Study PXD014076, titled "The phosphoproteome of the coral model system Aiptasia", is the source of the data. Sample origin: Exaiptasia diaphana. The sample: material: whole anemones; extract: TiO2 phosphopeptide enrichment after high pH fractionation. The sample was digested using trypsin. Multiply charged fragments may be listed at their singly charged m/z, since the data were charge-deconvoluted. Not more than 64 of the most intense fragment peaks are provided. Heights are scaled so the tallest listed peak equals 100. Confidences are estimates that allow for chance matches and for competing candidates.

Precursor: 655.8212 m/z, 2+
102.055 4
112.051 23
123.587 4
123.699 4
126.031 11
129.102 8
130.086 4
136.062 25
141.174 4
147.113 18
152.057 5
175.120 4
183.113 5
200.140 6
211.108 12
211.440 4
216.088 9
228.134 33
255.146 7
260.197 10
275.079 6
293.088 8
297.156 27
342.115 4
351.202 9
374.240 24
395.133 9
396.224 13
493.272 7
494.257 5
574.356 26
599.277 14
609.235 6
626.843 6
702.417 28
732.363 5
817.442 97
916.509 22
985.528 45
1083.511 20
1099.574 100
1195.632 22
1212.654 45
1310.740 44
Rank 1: INS(ph)VDQSINIK - 99%
Modifications: phosphorylation on S3 | Chemical formula: C52H92N15O22P | Calculated mass: 1309.6279 Da | Precursor mass error: -0.0 ppm | Intensity explained: 66%
Annotation:
129.10,y1-H2O
130.09,y1-NH3
147.11,y1
200.14,a2
211.11,b2-NH3
228.13,b2
260.20,y2
297.16,b3-H3PO4
374.24,y3
395.13,b3
396.22,b4-H3PO4
493.27,y9-H3PO4 2+
574.36,y5
599.28,y10 2+
702.42,y6
817.44,y7
916.51,y8
985.53,y9-H3PO4
1083.51,y9
1099.57,y10-H3PO4